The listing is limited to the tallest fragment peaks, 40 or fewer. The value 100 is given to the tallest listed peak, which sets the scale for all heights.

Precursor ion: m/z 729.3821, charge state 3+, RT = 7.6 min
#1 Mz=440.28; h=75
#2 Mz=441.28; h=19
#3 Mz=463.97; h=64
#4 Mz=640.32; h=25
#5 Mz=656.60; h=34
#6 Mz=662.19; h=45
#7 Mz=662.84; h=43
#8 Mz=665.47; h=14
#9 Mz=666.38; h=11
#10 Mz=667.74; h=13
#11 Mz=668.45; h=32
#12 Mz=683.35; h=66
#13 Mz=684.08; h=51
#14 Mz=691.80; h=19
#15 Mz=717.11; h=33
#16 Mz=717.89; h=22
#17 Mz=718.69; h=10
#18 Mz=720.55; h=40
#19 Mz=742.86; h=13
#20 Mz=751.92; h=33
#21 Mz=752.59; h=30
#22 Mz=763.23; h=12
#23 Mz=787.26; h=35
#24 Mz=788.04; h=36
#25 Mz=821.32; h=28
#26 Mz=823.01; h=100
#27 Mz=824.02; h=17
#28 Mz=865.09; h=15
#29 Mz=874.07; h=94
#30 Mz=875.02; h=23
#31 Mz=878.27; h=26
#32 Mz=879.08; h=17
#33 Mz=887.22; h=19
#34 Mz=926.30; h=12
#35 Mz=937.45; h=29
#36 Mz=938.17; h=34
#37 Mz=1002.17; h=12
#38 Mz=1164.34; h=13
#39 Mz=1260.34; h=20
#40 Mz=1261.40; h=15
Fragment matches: 440.28 (y4), 441.28 (y4+i), 463.97 (y9^2), 640.32 (y6), 683.35 (y13^2), 684.08 (b7), 691.80 (y20^3), 742.86 (y14-18^2), 751.92 (y14^2), 787.26 (y15^2), 821.32 (b8), 823.01 (y16^2), 865.09 (b17-18^2), 874.07 (b17^2), 887.22 (y17^2), 926.30 (y9), 937.45 (y18^2), 1260.34 (b12), 1261.40 (b12+i)
Proposed peptides:
  LAQTQAAHPVQDGTKAEPAPR - 0.90
PTMs: none | Chemical formula: C93H152N30O31 | Theoretical neutral mass: 2185.1240 Da | Mass error: +0.2 ppm | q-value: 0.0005 | Protein: NlpBDapX family lipoprotein (Rpic_0988, B2U9D9) | Location: 254-274 | Observed mass: 2185.124 Da

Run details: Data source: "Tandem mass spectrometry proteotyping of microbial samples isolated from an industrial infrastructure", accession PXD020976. Proteolysis was carried out with trypsin. These spectra were measured on LTQ Orbitrap. Fragments were measured at unit resolution, so match them within 0.5 m/z.